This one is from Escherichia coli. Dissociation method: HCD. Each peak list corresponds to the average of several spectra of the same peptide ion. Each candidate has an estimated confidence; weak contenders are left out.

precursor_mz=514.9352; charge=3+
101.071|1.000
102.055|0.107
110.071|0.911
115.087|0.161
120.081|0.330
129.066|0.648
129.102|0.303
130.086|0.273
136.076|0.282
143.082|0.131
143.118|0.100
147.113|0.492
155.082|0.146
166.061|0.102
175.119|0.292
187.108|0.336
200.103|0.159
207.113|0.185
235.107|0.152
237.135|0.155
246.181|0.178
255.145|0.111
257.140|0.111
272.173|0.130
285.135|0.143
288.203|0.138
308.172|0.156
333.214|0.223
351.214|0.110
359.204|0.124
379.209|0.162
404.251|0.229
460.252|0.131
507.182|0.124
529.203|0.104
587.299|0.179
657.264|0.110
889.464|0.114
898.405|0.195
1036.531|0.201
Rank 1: GAAAVHFEDQLASVK
Certainty: 99%
Modifications: none | Formula: C68H107N19O22 | Matched intensity: 76% | Taxon: Escherichia coli | Order not fixed by the main ion series: G1-A2, A4-V5, E8-D9, Q10-L11
Peaks accounted for:
101.071 → a2
102.055 → imm E
110.071 → imm H
115.087 → int AA-CO
120.081 → imm F
129.066 → b2
129.102 → y1-H2O
130.086 → y1-NH3
143.082 → int AA
147.113 → y1
187.108 → int SV
200.103 → b3
237.135 → int VH
246.181 → y2
257.140 → int HF-CO
285.135 → int HF
308.172 → int AVH
333.214 → y3
379.209 → int AAVH
404.251 → y4
529.203 → int HFED
587.299 → y10++
889.464 → y8
898.405 → b9
1036.531 → y9